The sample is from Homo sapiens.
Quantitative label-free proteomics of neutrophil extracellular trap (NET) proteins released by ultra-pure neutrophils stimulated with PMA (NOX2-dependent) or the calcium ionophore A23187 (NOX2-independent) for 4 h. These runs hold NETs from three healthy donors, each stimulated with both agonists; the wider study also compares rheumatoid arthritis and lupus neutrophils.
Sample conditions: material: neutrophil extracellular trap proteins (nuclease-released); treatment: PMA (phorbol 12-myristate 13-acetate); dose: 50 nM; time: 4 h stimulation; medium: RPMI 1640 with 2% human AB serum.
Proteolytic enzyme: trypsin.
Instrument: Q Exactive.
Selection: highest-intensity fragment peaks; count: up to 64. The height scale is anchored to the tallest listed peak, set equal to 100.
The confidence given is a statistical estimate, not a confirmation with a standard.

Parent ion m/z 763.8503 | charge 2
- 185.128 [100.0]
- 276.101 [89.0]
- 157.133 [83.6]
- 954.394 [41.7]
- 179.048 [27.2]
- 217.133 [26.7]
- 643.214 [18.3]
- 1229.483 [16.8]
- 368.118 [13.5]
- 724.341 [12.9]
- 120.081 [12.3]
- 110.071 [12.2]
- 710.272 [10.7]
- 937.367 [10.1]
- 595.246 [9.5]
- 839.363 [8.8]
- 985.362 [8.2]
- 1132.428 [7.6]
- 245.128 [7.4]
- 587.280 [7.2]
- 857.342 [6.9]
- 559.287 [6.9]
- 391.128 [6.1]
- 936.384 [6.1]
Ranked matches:
#1 ALLPFDNLHDDPC(cam), probability 99%
Elemental formula: C67H99N17O22S | Monoisotopic mass: 1525.6871 Da | Precursor mass error: -0.7 ppm | Cleavage: one end was not made by the enzyme
Fragment assignments:
- 185.128 [100.0] "b2"
- 276.101 [89.0] "y2"
- 157.133 [83.6] "a2"
- 954.394 [41.7] "unknown"
- 179.048 [27.2] "y1"
- 217.133 [26.7] "internal PF-CO"
- 643.214 [18.3] "y5"
- 1229.483 [16.8] "y10"
- 368.118 [13.5] "internal HDD"
- 724.341 [12.9] "internal PFDNLH"
- 120.081 [12.3] "immonium F"
- 110.071 [12.2] "immonium H"
- 710.272 [10.7] "unknown"
- 937.367 [10.1] "unknown"
- 595.246 [9.5] "unknown"
- 839.363 [8.8] "unknown"
- 985.362 [8.2] "y8"
- 1132.428 [7.6] "y9"
- 245.128 [7.4] "internal PF"
- 587.280 [7.2] "internal PFDNL"
- 857.342 [6.9] "unknown"
- 559.287 [6.9] "unknown"
- 391.128 [6.1] "y3"
- 936.384 [6.1] "unknown"